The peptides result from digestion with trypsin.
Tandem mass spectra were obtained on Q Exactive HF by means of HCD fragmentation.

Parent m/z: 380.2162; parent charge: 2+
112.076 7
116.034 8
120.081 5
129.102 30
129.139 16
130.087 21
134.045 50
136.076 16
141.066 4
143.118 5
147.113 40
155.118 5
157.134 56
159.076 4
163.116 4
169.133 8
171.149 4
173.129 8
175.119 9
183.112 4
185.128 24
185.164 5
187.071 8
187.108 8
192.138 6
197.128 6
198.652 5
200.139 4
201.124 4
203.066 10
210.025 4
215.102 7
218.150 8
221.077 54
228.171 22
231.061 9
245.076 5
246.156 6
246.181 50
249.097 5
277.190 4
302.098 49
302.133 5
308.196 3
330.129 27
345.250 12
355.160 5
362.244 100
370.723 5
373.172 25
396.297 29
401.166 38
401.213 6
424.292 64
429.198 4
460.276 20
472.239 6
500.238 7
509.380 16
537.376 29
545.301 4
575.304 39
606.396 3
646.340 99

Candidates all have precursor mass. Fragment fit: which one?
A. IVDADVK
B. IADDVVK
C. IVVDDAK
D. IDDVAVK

Candidate B: IADDVVK.

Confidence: very strong, 99%
Assigned peaks: {"y1-H2O+": 129.102, "y1-NH3+": 130.087, "y1+": 147.113, "a2+": 157.134, "b2+": 185.128, "y2-H2O+": 228.171, "y2+": 246.181, "internal-ADD": 302.098, "internal-DDV": 330.129, "y3+": 345.250, "internal-ADDV": 401.166, "internal-DDVV": 429.198, "y4+": 460.276, "y5+": 575.304, "y6+": 646.340}